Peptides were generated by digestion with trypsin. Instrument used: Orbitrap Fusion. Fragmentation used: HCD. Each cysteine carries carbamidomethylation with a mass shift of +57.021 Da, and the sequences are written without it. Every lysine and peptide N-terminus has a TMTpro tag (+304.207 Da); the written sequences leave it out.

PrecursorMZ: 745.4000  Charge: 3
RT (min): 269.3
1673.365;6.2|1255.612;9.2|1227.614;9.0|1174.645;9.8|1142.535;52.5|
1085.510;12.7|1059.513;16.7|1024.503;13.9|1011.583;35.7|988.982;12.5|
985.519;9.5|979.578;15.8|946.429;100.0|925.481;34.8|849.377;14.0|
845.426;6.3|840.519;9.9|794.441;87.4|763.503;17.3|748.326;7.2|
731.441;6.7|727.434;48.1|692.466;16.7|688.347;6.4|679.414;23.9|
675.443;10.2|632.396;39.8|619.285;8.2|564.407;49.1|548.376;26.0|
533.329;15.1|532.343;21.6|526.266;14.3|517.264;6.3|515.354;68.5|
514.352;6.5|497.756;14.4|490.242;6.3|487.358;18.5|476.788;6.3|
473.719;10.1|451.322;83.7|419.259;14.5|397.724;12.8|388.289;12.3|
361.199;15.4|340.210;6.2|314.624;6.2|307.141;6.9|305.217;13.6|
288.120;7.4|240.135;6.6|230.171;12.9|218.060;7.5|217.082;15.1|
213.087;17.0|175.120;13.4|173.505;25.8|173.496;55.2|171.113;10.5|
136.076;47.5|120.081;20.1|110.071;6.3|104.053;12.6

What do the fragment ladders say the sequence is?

The precursor sits at m/z 745.4000 with charge 3+, so the neutral mass is 2233.178 Da.

y series | from C-terminus | start H2O + H+ (19.018):
y1 451.322: +432.304 = K(+304.21)
y2 564.407: +113.085 = L/I
y3 692.466: +128.059 = Q
y4 763.503: +71.037 = A
y6 979.578: +216.075 = a gap that could be D + T, or E + S
Remainder from the last y ion to MH+: 1254.61 = a gap of unknown composition

The b ions, taken from the N-terminus, build up from a proton (1.007):
b1 419.259: +418.252 = N with the terminal +304.21
b2 532.343: +113.084 = L/I
b3 679.414: +147.071 = F
b4 794.441: +115.027 = D
b5 925.481: +131.040 = M
b6 1085.510: +160.029 = C(+57.02)
b7 1142.535: +57.025 = G
b8 1255.612: +113.077 = L/I

Sequence with mass gaps: NLFDMCGL<gap 216.075>AQLK. Each L may be isoleucine.

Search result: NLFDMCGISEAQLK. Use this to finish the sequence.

SE accounts for the 216.075 gap (calc. 216.075).
Its calculated mass is 2233.173 Da, and the precursor gives 2233.178.

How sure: very high, 99%
Labelled peaks: 451.322 -> y(1); 564.407 -> y(2); 692.466 -> y(3); 763.503 -> y(4); 979.578 -> y(6); 419.259 -> b(1); 532.343 -> b(2); 679.414 -> b(3); 794.441 -> b(4); 925.481 -> b(5); 1085.510 -> b(6); 1142.535 -> b(7); 1255.612 -> b(8); 675.443 -> y(3)-NH3; 288.120 -> SEA internal; 104.053 -> imm(M); 120.081 -> imm(F); 305.217 -> whole tag